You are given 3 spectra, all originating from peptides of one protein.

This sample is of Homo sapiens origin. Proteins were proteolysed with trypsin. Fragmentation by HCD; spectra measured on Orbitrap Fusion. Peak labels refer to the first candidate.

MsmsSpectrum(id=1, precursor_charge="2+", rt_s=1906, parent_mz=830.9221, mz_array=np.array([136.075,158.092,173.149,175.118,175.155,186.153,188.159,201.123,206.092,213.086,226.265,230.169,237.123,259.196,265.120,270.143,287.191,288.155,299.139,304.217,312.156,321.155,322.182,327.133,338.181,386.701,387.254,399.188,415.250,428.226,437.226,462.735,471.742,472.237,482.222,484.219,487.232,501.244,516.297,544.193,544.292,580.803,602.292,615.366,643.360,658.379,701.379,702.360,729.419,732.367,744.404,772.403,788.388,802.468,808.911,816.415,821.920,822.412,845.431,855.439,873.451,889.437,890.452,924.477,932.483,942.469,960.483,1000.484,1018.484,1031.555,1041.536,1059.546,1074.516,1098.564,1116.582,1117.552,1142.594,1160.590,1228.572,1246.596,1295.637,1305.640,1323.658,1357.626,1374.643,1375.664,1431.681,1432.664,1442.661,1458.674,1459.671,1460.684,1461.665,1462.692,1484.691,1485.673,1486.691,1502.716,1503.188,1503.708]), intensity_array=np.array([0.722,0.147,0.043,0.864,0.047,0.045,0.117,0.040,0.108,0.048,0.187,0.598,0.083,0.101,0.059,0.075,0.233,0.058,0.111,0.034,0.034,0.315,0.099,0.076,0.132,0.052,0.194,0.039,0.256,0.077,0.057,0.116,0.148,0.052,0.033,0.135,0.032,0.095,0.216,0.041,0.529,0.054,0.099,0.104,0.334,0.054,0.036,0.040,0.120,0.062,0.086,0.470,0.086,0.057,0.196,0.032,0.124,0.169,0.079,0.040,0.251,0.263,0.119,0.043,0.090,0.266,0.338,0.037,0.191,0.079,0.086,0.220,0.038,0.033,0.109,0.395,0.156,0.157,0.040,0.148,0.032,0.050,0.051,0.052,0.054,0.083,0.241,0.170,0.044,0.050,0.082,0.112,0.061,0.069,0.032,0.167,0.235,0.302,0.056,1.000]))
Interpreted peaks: 175.118 (y(1) +R); 338.181 (y(2) +Y); 501.244 (y(3) +Y); 602.292 (y(4) +T); 788.388 (y(6) +SV); 889.437 (y(7) +T); 1018.484 (y(8) +E); 1117.552 (y(9) +V); 1246.596 (y(10) +E); 1374.643 (y(11) +Q); 287.191 (b(1) +(tmt)-G); 415.250 (b(2) +Q); 544.292 (b(3) +E); 643.360 (b(4) +V); 772.403 (b(5) +E); 873.451 (b(6) +T); 960.483 (b(7) +S); 1059.546 (b(8) +V); 1160.590 (b(9) +T); 1323.658 (b(10) +Y); 158.092 (y(1)-NH3); 321.155 (y(2)-NH3); 484.219 (y(3)-NH3); 1228.572 (y(10)-H2O); 1357.626 (y(11)-NH3); 855.439 (b(6)-H2O); 942.469 (b(7)-H2O); 1041.536 (b(8)-H2O); 1142.594 (b(9)-H2O); 1305.640 (b(10)-H2O); 259.196 (a(1)); 387.254 (a(2)); 516.297 (a(3)); 615.366 (a(4)); 744.404 (a(5)); 932.483 (a(7)); 1031.555 (a(8)); 821.920 (prec-H2O²⁺); 822.412 (prec-NH3²⁺); 201.123 (int(VT)); 237.123 (int(TY-CO)); 265.120 (int(TY)); 270.143 (int(TSV-H2O)); 288.155 (int(TSV)); 299.139 (int(YY-CO)); 327.133 (int(YY)); 136.075 (immonium Y); 230.169 (whole tag)
Leading candidate: (tmt)-GQEVETSVTYYR
Estimated confidence: confident, 99%

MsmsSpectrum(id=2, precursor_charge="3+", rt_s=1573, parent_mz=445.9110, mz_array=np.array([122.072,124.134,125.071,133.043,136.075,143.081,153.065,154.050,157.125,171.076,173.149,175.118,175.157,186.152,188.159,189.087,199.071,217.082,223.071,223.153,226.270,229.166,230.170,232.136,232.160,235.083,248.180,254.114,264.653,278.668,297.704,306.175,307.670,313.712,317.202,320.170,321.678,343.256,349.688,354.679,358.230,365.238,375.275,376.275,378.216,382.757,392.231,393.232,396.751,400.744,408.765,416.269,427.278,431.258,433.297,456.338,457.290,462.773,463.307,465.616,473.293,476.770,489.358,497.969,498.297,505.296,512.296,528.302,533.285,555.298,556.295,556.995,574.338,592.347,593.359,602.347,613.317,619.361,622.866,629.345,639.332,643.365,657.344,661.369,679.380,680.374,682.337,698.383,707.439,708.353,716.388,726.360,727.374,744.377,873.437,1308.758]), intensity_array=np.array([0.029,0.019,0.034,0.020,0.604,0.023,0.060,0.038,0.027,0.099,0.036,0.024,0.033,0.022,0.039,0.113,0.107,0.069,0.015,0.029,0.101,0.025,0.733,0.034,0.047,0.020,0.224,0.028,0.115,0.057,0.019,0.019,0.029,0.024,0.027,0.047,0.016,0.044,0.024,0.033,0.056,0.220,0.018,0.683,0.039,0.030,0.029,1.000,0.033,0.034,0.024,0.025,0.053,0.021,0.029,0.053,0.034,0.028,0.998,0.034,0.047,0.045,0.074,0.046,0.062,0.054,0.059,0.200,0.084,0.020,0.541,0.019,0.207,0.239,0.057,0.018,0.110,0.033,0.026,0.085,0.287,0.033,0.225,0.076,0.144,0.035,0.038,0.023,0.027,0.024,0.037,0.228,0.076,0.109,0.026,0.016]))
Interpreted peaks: 376.275 (y(1) +K(tmt)); 463.307 (y(2) +S); 232.160 (y(2)²⁺); 592.347 (y(3) +E); 679.380 (y(4) +S); 393.232 (b(1) +(tmt)-Y); 556.295 (b(2) +Y); 657.344 (b(3) +T); 744.377 (b(4) +S); 223.153 (y(2)-H2O²⁺); 574.338 (y(3)-H2O); 661.369 (y(4)-H2O); 639.332 (b(3)-H2O); 726.360 (b(4)-H2O); 365.238 (a(1)); 528.302 (a(2)); 629.345 (a(3)); 171.076 (int(TS-H2O)); 189.087 (int(TS)); 199.071 (int(SE-H2O)); 217.082 (int(SE)); 136.075 (immonium Y); 230.170 (whole tag)
Leading candidate: (tmt)-YYTSESK(tmt)
Estimated confidence: confident, 99%

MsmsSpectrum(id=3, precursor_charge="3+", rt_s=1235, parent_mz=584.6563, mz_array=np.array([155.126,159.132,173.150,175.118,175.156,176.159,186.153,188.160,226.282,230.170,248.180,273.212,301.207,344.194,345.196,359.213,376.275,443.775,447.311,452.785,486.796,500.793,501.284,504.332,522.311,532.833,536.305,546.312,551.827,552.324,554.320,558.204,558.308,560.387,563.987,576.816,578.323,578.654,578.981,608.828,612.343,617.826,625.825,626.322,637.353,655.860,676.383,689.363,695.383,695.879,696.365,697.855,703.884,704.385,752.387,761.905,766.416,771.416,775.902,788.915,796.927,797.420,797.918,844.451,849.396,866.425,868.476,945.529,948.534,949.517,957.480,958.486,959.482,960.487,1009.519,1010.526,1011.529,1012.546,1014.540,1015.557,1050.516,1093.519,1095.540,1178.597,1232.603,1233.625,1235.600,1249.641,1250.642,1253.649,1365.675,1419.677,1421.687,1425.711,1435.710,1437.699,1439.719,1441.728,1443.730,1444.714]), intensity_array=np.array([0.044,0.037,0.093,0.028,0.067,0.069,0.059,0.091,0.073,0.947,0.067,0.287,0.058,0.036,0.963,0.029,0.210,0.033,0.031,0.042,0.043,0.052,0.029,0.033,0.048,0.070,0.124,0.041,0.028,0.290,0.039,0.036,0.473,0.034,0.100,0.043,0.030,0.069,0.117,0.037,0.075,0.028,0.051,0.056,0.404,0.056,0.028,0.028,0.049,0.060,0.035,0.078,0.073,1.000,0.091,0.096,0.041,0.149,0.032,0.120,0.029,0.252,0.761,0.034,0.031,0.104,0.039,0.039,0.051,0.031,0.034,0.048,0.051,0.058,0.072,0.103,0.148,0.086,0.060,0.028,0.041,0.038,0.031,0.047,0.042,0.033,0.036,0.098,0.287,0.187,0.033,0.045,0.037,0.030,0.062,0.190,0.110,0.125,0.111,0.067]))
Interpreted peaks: 376.275 (y(1) +K(tmt)); 536.305 (y(2) +C(cam)); 637.353 (y(3) +T); 866.425 (y(5) +ND); 612.343 (y(6)²⁺ +K(tmt)); 655.860 (y(7)²⁺ +S); 704.385 (y(8)²⁺ +P); 345.196 (b(1) +(tmt)-D); 443.775 (b(4)²⁺ +PSK(tmt)); 500.793 (b(5)²⁺ +N); 558.308 (b(6)²⁺ +D); 608.828 (b(7)²⁺ +T); 849.396 (y(5)-NH3); 695.383 (y(8)-H2O²⁺); 695.879 (y(8)-NH3²⁺); 501.284 (a(3)); 578.654 (prec-H2O³⁺); 578.981 (prec-NH3³⁺); 771.416 (int(PSK(tmt)ND)); 230.170 (whole tag)
Leading candidate: (tmt)-DPSK(tmt)NDTC(cam)K(tmt)
Estimated confidence: confident, 99%

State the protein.
Cytochrome b5 type B (CYB5B, O43169).

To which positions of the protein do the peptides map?
GQEVETSVTYYR (17-28), DPSKNDTCK (112-120), YYTSESK (142-148).

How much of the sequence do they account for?
28 of 150 residues; coverage 19%.